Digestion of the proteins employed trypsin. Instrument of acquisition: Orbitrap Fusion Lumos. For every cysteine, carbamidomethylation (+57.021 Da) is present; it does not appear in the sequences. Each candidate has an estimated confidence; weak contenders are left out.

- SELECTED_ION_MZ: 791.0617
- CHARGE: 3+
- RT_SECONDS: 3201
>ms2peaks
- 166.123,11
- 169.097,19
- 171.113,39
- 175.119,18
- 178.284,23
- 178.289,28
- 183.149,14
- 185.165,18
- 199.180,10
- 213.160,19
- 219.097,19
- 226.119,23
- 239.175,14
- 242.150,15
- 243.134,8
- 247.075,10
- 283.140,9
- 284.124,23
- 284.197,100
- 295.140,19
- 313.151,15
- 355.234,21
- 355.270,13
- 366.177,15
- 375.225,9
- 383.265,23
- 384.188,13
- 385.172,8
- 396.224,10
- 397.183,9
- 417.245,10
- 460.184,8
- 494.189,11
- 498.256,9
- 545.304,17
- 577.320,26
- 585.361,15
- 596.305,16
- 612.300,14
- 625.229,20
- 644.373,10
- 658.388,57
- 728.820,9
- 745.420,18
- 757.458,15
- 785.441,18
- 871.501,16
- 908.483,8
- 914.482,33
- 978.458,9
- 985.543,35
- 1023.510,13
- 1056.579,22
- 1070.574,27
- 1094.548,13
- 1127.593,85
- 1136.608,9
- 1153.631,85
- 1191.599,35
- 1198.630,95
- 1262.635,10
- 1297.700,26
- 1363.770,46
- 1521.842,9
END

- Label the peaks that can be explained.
  y1	175.119
y3	417.245
y4	545.304
y5	658.388
y6	757.458
y7	871.501
y8	985.543
y9	1056.579
y10	1153.631
y10²⁺	577.320
y12	1363.770
y14	1521.842
b2	247.075
b6	625.229
y10-NH3	1136.608
int PAN	283.140
int PQS-H2O	295.140
int PQS	313.151
int LQI	355.234
int PQSA	384.188
int LPAN	396.224
int PANN	397.183

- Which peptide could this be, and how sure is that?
  MDASGYPQSAPLPANNVLQIER 0.99

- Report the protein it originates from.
  Alpha-2-macroglobulin (yfhM, P76578), residues 1488 to 1509.

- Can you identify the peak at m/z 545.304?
  Peak m/z 545.304 -> y4: the last 4 residues (QIER), charge 1+.